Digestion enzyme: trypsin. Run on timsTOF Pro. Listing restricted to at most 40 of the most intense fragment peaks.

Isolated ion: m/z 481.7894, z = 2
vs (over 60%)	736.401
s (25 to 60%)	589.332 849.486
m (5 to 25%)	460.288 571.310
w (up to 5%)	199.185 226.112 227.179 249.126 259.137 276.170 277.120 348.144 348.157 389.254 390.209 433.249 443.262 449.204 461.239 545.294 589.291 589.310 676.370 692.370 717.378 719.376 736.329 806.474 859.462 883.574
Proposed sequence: ILFEALTR
Chance of being right: 99%
Theoretical neutral mass: 961.5597 Da
Mass error: +4.8 ppm
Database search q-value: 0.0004
Protein: Kelch domain-containing protein, putative (PBANKA_1429200, A0A509AS09)
Order taken from the database: T7-R8
Annotated peaks: 736.401 (y6), 589.332 (y5), 849.486 (y7), 460.288 (y4), 571.310 (y5-H2O), 389.254 (y3), 348.157 (int FEA), 259.137 (y2-NH3), 461.239 (int LFEA), 443.262 (y4-NH3), 719.376 (y6-NH3), 249.126 (int FE-CO), 276.170 (y2), 227.179 (b2), 277.120 (int FE)